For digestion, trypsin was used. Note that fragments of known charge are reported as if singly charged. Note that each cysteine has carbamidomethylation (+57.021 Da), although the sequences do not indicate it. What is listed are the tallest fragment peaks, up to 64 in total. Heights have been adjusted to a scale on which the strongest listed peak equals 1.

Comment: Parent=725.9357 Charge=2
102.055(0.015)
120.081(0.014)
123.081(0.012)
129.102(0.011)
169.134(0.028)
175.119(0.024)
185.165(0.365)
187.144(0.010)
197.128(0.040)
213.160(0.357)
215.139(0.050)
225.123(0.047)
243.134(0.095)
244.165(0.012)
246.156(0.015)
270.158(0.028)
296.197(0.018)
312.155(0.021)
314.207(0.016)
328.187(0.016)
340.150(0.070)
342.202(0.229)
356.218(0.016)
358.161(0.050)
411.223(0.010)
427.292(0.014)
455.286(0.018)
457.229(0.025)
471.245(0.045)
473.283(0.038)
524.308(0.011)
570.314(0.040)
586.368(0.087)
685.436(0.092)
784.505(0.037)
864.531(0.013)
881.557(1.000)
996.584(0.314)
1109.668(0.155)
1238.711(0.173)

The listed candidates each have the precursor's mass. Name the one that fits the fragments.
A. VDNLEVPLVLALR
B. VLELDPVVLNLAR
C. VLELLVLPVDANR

Candidate B. Count of matched b and y ions: 1 for A, 14 for B and 7 for C.

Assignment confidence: 99%
Labelled peaks: {"y1": 175.119, "y2": 246.156, "y4": 473.283, "y5": 586.368, "y6": 685.436, "y7": 784.505, "y8": 881.557, "y9": 996.584, "y10": 1109.668, "y11": 1238.711, "b2": 213.160, "b3": 342.202, "b4": 455.286, "b5": 570.314, "y8-NH3": 864.531, "a2": 185.165, "a3": 314.207, "a4": 427.292, "int. PV-CO": 169.134, "int. PV": 197.128, "int. LE-CO": 215.139, "int. LE-H2O": 225.123, "int. LE": 243.134, "int. PVV": 296.197, "int. DPV": 312.155, "int. ELD-H2O": 340.150, "int. LEL": 356.218, "int. ELD": 358.161, "int. DPVV": 411.223, "int. LELD": 471.245, "immonium E": 102.055}